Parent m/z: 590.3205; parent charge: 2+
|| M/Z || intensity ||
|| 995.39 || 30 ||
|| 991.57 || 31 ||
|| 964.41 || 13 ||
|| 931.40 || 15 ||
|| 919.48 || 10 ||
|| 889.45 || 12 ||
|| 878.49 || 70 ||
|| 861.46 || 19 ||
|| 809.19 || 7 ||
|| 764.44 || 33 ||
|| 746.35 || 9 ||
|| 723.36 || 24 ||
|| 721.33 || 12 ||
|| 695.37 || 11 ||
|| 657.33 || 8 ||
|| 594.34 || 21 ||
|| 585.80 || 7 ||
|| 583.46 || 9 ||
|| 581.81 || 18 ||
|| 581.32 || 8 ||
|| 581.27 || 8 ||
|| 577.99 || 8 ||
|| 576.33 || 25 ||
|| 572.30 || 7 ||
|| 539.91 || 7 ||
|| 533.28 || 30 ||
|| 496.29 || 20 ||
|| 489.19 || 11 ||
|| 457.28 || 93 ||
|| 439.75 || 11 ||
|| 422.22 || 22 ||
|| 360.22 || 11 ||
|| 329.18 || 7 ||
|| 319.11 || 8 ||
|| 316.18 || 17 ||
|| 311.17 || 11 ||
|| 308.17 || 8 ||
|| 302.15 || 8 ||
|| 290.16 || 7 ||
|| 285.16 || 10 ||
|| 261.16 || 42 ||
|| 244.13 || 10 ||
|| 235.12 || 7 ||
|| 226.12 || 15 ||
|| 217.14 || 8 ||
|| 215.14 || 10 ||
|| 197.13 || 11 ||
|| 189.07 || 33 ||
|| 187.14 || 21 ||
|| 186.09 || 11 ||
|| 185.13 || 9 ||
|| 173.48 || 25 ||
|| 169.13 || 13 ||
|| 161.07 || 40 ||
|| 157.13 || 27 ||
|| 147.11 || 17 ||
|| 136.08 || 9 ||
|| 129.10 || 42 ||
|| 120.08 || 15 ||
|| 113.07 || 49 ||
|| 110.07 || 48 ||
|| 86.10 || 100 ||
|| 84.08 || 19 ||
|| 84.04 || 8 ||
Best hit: GMINGLHPVNK
Confidence: 0.99
PTMs: none | Chemical formula: C51H86N16O14S | Precursor error: +2.9 ppm | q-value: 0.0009 | Taxon: Homo sapiens
Ions assigned: K-NH3 immonium at 84.08; L/I immonium at 86.10; H immonium at 110.07; y1-H2O at 129.10; y1 at 147.11; a2 at 161.07; internal PV-CO at 169.13; b2 at 189.07; internal PV at 197.13; internal HP at 235.12; y2-NH3 at 244.13; y2 at 261.16; internal ING at 285.16; b3 at 302.15; internal GLH at 308.17; internal PVN at 311.17; y3 at 360.22; internal NGLH at 422.22; y8++ at 439.75; y4 at 457.28; y9++ at 496.29; precursor-H2O++ at 581.32; precursor-NH3++ at 581.81; y5 at 594.34; a7 at 695.37; b7 at 723.36; y7 at 764.44; y8-NH3 at 861.46; y8 at 878.49; b9 at 919.48; y9 at 991.57

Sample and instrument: Sample: Homo sapiens. The peptides were analyzed without enzymatic digestion. Spectra were recorded on Orbitrap Fusion using HCD fragmentation.